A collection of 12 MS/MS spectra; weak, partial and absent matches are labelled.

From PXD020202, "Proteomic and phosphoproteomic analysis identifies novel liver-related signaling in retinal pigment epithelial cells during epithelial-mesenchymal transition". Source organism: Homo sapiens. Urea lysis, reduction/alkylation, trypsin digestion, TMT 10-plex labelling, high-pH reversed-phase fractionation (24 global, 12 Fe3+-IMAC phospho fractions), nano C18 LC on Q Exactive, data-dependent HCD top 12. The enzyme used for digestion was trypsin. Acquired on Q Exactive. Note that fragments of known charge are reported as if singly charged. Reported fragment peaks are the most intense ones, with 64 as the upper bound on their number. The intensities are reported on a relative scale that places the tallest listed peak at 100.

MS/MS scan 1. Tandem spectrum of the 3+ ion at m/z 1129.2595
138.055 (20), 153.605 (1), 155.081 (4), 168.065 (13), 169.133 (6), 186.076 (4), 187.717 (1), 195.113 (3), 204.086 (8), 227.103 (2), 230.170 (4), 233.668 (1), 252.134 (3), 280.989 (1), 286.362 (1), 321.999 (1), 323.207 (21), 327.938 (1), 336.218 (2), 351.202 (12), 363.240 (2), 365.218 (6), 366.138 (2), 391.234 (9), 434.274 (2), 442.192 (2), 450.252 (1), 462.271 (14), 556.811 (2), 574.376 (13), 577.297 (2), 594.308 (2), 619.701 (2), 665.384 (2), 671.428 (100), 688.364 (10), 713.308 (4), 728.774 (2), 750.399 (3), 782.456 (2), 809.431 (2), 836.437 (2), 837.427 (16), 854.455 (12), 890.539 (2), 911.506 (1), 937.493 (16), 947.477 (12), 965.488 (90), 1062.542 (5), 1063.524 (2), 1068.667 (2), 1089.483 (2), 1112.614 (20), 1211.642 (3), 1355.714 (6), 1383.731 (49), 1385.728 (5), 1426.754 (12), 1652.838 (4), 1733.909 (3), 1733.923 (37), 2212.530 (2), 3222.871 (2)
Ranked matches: {"[TMT6plex]-YGGSVGSQPPPVAPEPGPVPSSPSQEPPTK[TMT6plex]": "90%"}
Monoisotopic mass: 3384.7607 Da | Organism: Homo sapiens | Order not shown by the fragments: Y1-G2, G3-S4, V5-G6, P10-V12, P14-E15, P16-V19, P20-S22, P23-E26, P28-K30
Fragment annotation: 155.081: int(PG), 195.113: int(PP), 227.103: int(PE), 230.170: cleaved tag, 252.134: int(PGP), 336.218: y4^2+, 351.202: int(PGPV), 365.218: int(PPVA), 391.234: int(PPPV), 442.192: int(PSQE), 450.252: b2, 462.271: int(PPPVA), 556.811: y8^2+, 574.376: y3, 577.297: int(PEPGPV), 594.308: b4, 671.428: y4, 750.399: b6, 782.456: y5-18, 809.431: a7, 837.427: b7, 911.506: y6-17, 937.493: a8, 947.477: b8-18, 965.488: b8, 1062.542: b9, 1112.614: y8, 1355.714: b12, 1383.731: y11, 1426.754: b13, 1652.838: b15, 1733.923: y15

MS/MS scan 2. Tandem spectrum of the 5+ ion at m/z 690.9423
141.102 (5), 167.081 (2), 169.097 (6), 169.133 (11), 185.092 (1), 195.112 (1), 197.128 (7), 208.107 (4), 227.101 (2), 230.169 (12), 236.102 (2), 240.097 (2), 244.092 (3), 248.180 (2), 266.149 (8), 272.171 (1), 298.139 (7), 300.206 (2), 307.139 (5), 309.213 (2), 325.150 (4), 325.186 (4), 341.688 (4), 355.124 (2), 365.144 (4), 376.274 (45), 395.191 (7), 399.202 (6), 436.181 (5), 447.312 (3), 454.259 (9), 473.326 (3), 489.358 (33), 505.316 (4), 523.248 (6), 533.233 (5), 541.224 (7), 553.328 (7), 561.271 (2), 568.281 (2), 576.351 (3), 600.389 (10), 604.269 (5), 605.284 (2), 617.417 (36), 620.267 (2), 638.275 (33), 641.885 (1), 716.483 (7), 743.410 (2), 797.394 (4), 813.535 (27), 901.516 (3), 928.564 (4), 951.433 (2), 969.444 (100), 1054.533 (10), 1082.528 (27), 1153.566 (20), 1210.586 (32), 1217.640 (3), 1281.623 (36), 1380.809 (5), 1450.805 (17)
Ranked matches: {"[TMT6plex]-SHVEDGDIAGAPASS[Phospho]PEAPPAEQDPVQLK[TMT6plex]": "80%", "[TMT6plex]-SHVEDGDIAGAPAS[Phospho]SPEAPPAEQDPVQLK[TMT6plex]": "20%"}
These differ only in where the modification sits.
Organism: Homo sapiens
Fragment annotation, taking the likeliest candidate: 141.102: int(AP-28), 169.097: int(AP), 169.133: int(PV-28), 195.112: int(PP), 197.128: int(PV), 227.101: int(PE), 230.169: cleaved tag, 244.092: int(QD), 266.149: int(APP), 298.139: int(PEA), 309.213: y3^2+, 325.186: int(PVQ), 341.688: b4^2+, 376.274: y1, 395.191: int(PEAP), 399.202: b5^2+, 454.259: b2, 489.358: y2, 523.248: int(PPAEQ), 541.224: int(PAEQD), 553.328: b3, 568.281: b9-18^2+, 600.389: y3-17, 617.417: y3, 638.275: int(PPAEQD), 716.483: y4, 797.394: b5, 813.535: y5, 928.564: y6, 951.433: b7-18, 969.444: b7, 1054.533: a8, 1082.528: b8, 1153.566: b9, 1210.586: b10, 1281.623: b11, 1450.805: y11

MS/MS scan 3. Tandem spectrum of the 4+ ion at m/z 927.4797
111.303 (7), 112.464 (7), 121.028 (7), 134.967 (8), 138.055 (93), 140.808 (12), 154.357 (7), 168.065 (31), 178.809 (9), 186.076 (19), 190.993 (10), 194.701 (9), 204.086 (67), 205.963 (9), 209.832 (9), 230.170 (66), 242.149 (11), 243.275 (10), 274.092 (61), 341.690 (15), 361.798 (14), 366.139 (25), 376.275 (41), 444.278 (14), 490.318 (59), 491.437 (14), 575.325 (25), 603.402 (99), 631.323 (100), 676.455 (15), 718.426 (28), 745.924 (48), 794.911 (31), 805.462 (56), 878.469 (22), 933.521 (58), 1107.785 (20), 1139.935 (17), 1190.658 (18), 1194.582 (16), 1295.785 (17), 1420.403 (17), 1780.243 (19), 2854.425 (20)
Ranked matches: {"[TMT6plex]-TGSSS[Phospho]PPGGPPK[TMT6plex]PGSQLDSMLGSLQSDLNK[TMT6plex]": "55%", "[TMT6plex]-TGSS[Phospho]SPPGGPPK[TMT6plex]PGSQLDSMLGSLQSDLNK[TMT6plex]": "20%", "[TMT6plex]-TGS[Phospho]SSPPGGPPK[TMT6plex]PGSQLDSMLGSLQSDLNK[TMT6plex]": "10%"}
These differ only in where the modification sits.
Organism: Homo sapiens
Fragment annotation, taking the likeliest candidate: 230.170: cleaved tag, 242.149: int(QL), 376.275: y1, 490.318: y2, 603.402: y3, 631.323: b5-98, 718.426: y4, 745.924: b12-98^2+, 794.911: b12^2+, 805.462: y5, 933.521: y6, 1190.658: y9

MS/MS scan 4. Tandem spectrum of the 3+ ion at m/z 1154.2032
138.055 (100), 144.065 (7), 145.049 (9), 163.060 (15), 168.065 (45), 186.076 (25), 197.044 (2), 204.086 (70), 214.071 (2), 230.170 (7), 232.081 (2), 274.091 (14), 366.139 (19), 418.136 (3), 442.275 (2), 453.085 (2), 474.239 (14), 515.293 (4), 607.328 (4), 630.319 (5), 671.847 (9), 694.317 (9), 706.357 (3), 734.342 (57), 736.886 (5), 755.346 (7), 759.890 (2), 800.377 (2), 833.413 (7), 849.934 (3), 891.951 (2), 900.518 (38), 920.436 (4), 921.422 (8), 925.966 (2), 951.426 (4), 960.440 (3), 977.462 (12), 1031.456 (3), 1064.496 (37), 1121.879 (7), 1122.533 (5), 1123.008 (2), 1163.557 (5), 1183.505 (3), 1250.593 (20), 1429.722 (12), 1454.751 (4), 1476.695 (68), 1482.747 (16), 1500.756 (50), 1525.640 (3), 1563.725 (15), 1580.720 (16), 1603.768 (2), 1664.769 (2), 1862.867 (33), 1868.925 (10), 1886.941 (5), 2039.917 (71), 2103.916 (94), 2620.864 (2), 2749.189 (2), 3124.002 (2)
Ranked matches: {"[TMT6plex]-EDK[TMT6plex]S[Phospho]PSEESAPTTSPESVSGSVPSSGSSGR": "90%", "[TMT6plex]-EDK[TMT6plex]SPS[Phospho]EESAPTTSPESVSGSVPSSGSSGR": "10%"}
These differ only in where the modification sits.
Monoisotopic mass: 3459.5932 Da | Organism: Homo sapiens | Order not shown by the fragments: E1-D2, K3-A10, P11-T12, P15-E16, P23-R30
Fragment annotation, taking the likeliest candidate: 230.170: cleaved tag, 474.239: b2, 607.328: b7-98^2+, 671.847: b8-98^2+, 734.342: y8, 755.346: b9-18^2+, 833.413: y9, 849.934: b12-98^2+, 900.518: b4-98, 920.436: y10, 960.440: y11-17, 977.462: y11, 1064.496: y12, 1163.557: y13, 1250.593: y14, 1429.722: b9-98, 1476.695: y16, 1500.756: b10-98, 1563.725: y17, 1580.720: b10-18, 1664.769: y18, 1862.867: y20, 1886.941: b14-98

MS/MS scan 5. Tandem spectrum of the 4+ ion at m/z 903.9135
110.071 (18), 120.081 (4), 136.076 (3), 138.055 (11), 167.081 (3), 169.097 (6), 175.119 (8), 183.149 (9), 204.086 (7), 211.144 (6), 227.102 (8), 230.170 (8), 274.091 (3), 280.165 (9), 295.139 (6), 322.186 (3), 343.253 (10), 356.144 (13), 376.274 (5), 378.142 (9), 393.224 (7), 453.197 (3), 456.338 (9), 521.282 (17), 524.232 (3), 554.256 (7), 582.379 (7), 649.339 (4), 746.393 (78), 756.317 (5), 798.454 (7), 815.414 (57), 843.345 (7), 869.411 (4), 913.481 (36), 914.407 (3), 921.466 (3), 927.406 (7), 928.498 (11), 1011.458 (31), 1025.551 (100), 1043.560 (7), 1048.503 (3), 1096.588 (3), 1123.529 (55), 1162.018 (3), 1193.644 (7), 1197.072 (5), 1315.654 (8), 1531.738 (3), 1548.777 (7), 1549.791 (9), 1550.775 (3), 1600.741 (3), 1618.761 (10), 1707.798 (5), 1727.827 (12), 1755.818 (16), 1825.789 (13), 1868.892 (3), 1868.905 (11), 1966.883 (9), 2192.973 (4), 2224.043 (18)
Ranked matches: {"[TMT6plex]-LLGS[Phospho]SEDLSSDSESHLPEEPAPLS[Phospho]PQQAFR": "65%", "[TMT6plex]-LLGSS[Phospho]EDLSSDSESHLPEEPAPLS[Phospho]PQQAFR": "30%"}
These differ only in where the modification sits.
Organism: Homo sapiens
Fragment annotation, taking the likeliest candidate: 110.071: imm. H, 120.081: imm. F, 169.097: int(PA), 175.119: y1, 183.149: int(LP-28), 211.144: int(LP), 227.102: int(PE), 230.170: cleaved tag, 322.186: y2, 343.253: b1, 356.144: int(PEE), 378.142: int(PLS[Phospho]), 393.224: y3, 453.197: int(PEEP), 456.338: b2, 521.282: y4, 524.232: int(PEEPA), 582.379: b4-98, 649.339: y5, 746.393: y6, 798.454: b6-98, 815.414: y7-98, 913.481: b7-98, 927.406: b15^2+, 928.498: y8-98, 1011.458: b7, 1025.551: y9-98, 1096.588: y10-98, 1123.529: y9, 1193.644: y11-98, 1315.654: b11-98, 1531.738: b13-98, 1548.777: y14-98, 1549.791: y14-98 isotope, 1618.761: b14-98, 1755.818: b15-98, 1868.905: b16-98, 1966.883: b16, 2192.973: b18, 2224.043: b19-98

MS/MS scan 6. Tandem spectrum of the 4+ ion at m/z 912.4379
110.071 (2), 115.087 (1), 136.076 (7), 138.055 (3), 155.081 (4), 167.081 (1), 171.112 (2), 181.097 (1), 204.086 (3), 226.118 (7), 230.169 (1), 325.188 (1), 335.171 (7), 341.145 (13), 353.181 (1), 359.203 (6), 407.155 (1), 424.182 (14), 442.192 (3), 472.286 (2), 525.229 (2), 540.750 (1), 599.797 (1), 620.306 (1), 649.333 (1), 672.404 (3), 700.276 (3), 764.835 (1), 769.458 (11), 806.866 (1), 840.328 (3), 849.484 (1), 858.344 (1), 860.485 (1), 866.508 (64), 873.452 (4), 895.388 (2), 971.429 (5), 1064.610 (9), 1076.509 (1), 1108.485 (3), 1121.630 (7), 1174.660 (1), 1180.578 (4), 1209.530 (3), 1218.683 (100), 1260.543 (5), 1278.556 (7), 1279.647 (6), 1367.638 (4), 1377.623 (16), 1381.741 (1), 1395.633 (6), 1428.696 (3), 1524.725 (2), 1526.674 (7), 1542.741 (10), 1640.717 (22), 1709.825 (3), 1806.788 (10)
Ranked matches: {"[TMT6plex]-TS[Phospho]SDSALHTSVMNPSPQDTYPGPTPPSILPSR": "35%", "[TMT6plex]-TSSDS[Phospho]ALHTSVMNPSPQDTYPGPTPPSILPSR": "25%", "[TMT6plex]-TSS[Phospho]DSALHTSVMNPSPQDTYPGPTPPSILPSR": "25%", "[TMT6plex]-T[Phospho]SSDSALHTSVMNPSPQDTYPGPTPPSILPSR": "15%"}
These differ only in where the modification sits.
Organism: Homo sapiens
Fragment annotation, taking the likeliest candidate: 110.071: imm. H, 136.076: imm. Y, 155.081: int(PG), 226.118: int(PQ), 230.169: cleaved tag, 341.145: int(PQD), 353.181: int(PGPT), 359.203: y3, 442.192: int(PQDT), 472.286: y4, 525.229: int(PSPQD), 599.797: b10-98^2+, 649.333: b11-98^2+, 672.404: y6, 700.276: b4, 769.458: y7, 840.328: b6-18, 849.484: y8-17, 858.344: b6, 866.508: y8, 873.452: b7-98, 971.429: b7, 1064.610: y10, 1108.485: b8, 1121.630: y11, 1209.530: b9, 1218.683: y12, 1278.556: b10-18, 1367.638: a11, 1377.623: b11-18, 1381.741: y13, 1395.633: b11, 1428.696: b12-98, 1526.674: b12, 1542.741: b13-98, 1640.717: b13, 1806.788: b15-18

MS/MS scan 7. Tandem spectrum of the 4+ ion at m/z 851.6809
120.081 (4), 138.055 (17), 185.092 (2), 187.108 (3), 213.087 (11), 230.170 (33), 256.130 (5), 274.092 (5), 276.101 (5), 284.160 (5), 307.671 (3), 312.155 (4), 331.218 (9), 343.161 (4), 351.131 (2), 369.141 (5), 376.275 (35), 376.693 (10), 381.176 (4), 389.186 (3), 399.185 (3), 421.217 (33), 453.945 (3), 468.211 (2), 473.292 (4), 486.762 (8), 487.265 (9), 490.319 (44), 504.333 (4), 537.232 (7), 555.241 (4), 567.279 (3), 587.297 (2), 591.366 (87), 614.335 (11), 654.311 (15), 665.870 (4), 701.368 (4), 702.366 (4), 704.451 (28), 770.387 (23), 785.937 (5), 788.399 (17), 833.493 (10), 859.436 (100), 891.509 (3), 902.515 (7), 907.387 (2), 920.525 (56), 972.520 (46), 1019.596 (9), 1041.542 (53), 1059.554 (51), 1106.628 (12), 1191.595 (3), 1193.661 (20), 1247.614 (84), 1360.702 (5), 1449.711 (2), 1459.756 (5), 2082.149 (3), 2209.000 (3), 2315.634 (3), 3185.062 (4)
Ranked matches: {"[TMT6plex]-TPGESSAISMGIVSVSS[Phospho]PDVSSVSELTNK[TMT6plex]": "65%", "[TMT6plex]-TPGESSAISMGIVSVS[Phospho]SPDVSSVSELTNK[TMT6plex]": "15%", "[TMT6plex]-TPGESSAISMGIVS[Phospho]VSSPDVSSVSELTNK[TMT6plex]": "15%"}
These differ only in where the modification sits.
Organism: Homo sapiens
Fragment annotation, taking the likeliest candidate: 185.092: int(PD-28), 187.108: int(VS), 213.087: int(PD), 230.170: cleaved tag, 276.101: int(SMG), 312.155: int(PDV), 331.218: b1, 376.275: y1, 389.186: int(ISMG), 399.185: int(PDVS), 473.292: y2-17, 490.319: y2, 591.366: y3, 614.335: b4, 701.368: b5, 704.451: y4, 770.387: b6-18, 788.399: b6, 833.493: y5, 859.436: b7, 902.515: y6-18, 920.525: y6, 972.520: b8, 1019.596: y7, 1041.542: b9-18, 1059.554: b9, 1106.628: y8, 1193.661: y9, 1247.614: b11, 1360.702: b12, 1459.756: b13

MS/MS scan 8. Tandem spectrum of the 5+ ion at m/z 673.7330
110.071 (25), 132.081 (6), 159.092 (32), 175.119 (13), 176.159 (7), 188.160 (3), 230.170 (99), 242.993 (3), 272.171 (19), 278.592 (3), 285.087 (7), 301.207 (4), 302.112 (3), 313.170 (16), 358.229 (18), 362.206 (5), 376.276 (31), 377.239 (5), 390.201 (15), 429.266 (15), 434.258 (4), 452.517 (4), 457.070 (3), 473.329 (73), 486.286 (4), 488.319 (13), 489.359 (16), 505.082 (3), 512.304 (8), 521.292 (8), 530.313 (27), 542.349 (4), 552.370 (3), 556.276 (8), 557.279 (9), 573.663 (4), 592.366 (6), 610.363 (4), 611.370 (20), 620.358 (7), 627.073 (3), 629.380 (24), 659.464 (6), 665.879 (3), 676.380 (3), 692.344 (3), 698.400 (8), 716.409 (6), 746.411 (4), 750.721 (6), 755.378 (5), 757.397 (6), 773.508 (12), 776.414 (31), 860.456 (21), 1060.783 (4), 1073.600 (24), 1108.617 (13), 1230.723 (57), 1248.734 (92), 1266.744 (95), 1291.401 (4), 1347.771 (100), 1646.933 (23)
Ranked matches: {"[TMT6plex]-QATVSWDSGGSDEAPPK[TMT6plex]PSRPGYPS[Phospho]PR": "85%"}
Monoisotopic mass: 3363.6291 Da | Organism: Homo sapiens | Order not shown by the fragments: W6-S25
Fragment annotation: 159.092: imm. W, 175.119: y1, 230.170: cleaved tag, 272.171: y2, 358.229: b1, 429.266: b2, 512.304: b3-18, 530.313: b3, 611.370: b4-18, 629.380: b4, 698.400: b5-18, 716.409: b5, 755.378: y7-98, 1646.933: y13-98

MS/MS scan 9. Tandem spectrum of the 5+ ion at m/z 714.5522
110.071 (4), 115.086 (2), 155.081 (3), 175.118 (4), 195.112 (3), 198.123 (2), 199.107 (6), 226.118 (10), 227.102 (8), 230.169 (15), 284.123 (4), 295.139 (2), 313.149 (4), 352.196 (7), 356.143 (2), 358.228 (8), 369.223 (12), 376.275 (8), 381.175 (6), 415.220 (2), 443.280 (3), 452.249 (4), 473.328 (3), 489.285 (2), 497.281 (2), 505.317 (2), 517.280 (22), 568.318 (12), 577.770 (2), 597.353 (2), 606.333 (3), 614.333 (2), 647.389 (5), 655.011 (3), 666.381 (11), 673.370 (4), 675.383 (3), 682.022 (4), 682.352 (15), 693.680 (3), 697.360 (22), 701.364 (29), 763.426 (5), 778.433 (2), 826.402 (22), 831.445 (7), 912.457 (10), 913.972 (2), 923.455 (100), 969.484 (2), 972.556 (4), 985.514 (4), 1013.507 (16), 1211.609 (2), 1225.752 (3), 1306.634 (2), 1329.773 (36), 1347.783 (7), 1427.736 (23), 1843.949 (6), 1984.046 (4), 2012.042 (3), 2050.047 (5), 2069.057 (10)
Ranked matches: {"[TMT6plex]-GTEPSPGGTPQPSRPVS[Phospho]PAGPPEGVPEEAQPPR": "75%", "[TMT6plex]-GTEPSPGGTPQPS[Phospho]RPVSPAGPPEGVPEEAQPPR": "15%"}
These differ only in where the modification sits.
Organism: Homo sapiens
Fragment annotation, taking the likeliest candidate: 155.081: int(PG), 175.118: y1, 195.112: int(PP), 198.123: int(PQ-28), 199.107: int(TP), 226.118: int(PQ), 227.102: int(EP), 230.169: cleaved tag, 284.123: int(PEG), 295.139: int(QPS-18), 313.149: int(QPS), 352.196: y3-17, 356.143: int(PEE), 369.223: y3, 381.175: int(GPPE), 489.285: a3, 497.281: y4, 517.280: b3, 568.318: y5, 614.333: b4, 673.370: a5, 697.360: y6, 701.364: b5, 826.402: y7, 912.457: b8, 923.455: y8, 985.514: a9, 1013.507: b9, 1843.949: b17-98, 2012.042: b19-98, 2069.057: b20-98

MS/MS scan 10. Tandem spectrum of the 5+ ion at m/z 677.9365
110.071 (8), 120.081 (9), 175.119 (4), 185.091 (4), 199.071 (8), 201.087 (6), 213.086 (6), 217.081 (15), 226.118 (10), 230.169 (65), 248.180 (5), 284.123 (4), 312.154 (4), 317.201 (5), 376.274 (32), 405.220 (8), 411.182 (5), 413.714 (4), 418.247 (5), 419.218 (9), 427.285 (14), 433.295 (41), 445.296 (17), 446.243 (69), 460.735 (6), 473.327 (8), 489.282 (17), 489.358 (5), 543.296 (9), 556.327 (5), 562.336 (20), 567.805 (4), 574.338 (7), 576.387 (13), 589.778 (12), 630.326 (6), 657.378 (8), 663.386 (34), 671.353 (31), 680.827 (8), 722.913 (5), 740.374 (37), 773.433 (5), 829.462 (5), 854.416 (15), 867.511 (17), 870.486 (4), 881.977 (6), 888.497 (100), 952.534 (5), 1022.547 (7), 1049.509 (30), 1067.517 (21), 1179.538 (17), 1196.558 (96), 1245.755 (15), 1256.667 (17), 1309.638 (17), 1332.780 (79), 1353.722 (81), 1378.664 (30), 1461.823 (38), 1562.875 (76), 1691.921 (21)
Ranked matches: {"[TMT6plex]-SEPQS[Phospho]PTEELSEAETESK[TMT6plex]PQTEGK[TMT6plex]": "99%"}
Monoisotopic mass: 3384.6430 Da | Organism: Homo sapiens | Order not shown by the fragments: S5-E12, P19-Q20
Fragment annotation: 199.071: int(SE-18), 201.087: int(EA), 217.081: int(SE), 226.118: int(PQ), 230.169: cleaved tag, 317.201: b1, 376.274: y1, 418.247: a2, 427.285: int(SK[TMT6plex]-18), 433.295: y2, 445.296: int(SK[TMT6plex]), 446.243: b2, 543.296: b3, 556.327: int(ESK[TMT6plex]-18), 562.336: y3, 574.338: int(ESK[TMT6plex]), 663.386: y4, 671.353: b4, 740.374: b5-98, 773.433: y5-18, 870.486: y6-18, 881.977: y12^2+, 888.497: y6, 1067.517: b8-98, 1196.558: b9-98, 1245.755: y7, 1309.638: b10-98, 1332.780: y8, 1461.823: y9, 1562.875: y10, 1691.921: y11

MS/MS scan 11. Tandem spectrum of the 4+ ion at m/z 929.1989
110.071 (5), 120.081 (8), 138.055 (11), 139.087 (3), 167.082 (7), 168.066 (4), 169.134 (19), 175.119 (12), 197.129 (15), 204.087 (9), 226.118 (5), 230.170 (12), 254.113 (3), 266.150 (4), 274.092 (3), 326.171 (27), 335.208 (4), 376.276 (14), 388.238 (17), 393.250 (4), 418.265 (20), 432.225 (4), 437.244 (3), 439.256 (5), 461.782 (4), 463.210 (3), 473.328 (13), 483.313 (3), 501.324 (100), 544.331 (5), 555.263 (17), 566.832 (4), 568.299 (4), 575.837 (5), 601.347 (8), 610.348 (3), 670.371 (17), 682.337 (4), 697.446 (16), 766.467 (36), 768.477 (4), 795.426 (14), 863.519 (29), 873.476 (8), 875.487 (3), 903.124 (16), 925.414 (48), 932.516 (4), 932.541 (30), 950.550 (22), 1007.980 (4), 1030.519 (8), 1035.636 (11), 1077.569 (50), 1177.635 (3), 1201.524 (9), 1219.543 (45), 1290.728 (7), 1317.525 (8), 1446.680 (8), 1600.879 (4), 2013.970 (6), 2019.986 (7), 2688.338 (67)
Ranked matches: {"[TMT6plex]-SALPVS[Phospho]PSISSAPVPVEIENLPQS[Phospho]PGTDQHDR": "90%"}
Monoisotopic mass: 3712.7590 Da | Organism: Homo sapiens | Order not shown by the fragments: S1-A2, P4-V5, S6-L21, P22-S24, P25-D28, Q29-D31
Fragment annotation: 110.071: imm. H, 169.134: int(PV-28), 175.119: y1, 197.129: int(PV), 226.118: int(PQ), 230.170: cleaved tag, 326.171: int(PVE), 388.238: b2, 393.250: int(PVPV), 439.256: int(PVEI), 463.210: y8^2+, 473.328: a3, 483.313: b3-18, 501.324: b3, 555.263: y4, 568.299: int(PVEIE), 682.337: int(PVEIEN), 697.446: b5, 766.467: b6-98, 863.519: b7-98, 925.414: y8, 950.550: b8-98, 1030.519: b8-18, 1219.543: y11-98, 1317.525: y11, 1446.680: y13-98, 2013.970: y18-98

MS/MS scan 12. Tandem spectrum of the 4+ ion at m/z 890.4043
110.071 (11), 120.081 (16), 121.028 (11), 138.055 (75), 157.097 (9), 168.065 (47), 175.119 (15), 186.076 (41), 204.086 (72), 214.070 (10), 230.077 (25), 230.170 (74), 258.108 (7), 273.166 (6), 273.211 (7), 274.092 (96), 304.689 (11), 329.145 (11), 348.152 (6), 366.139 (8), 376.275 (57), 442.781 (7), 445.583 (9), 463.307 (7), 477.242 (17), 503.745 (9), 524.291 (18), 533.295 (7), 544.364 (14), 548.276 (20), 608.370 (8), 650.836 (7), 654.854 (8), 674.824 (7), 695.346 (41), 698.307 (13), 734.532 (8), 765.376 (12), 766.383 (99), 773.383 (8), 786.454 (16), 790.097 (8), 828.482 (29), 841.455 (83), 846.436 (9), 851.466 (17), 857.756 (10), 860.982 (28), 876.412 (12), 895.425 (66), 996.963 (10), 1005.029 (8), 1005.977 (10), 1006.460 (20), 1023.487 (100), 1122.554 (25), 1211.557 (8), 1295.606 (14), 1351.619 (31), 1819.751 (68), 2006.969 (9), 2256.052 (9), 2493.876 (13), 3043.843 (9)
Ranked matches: {"[TMT6plex]-SAS[Phospho]AC[Carbamidomethyl]STPTHTPQDSLTGVGGDVQEAFAQSSR": "45%", "[TMT6plex]-S[Phospho]ASAC[Carbamidomethyl]STPTHTPQDSLTGVGGDVQEAFAQSSR": "20%", "[TMT6plex]-SASAC[Carbamidomethyl]ST[Phospho]PTHTPQDSLTGVGGDVQEAFAQSSR": "10%", "[TMT6plex]-SASAC[Carbamidomethyl]S[Phospho]TPTHTPQDSLTGVGGDVQEAFAQSSR": "10%"}
These differ only in where the modification sits.
Organism: Homo sapiens
Fragment annotation, taking the likeliest candidate: 110.071: imm. H, 120.081: imm. F, 175.119: y1, 230.077: int(GGD), 230.170: cleaved tag, 329.145: int(QEA), 348.152: int(EAF), 477.242: y4, 548.276: y5, 695.346: y6, 766.383: y7, 876.412: b7-98, 895.425: y8, 1005.977: b18-98^2+, 1006.460: y9-17, 1023.487: y9, 1122.554: y10, 1211.557: b10-98, 1351.619: y13, 1819.751: b15-18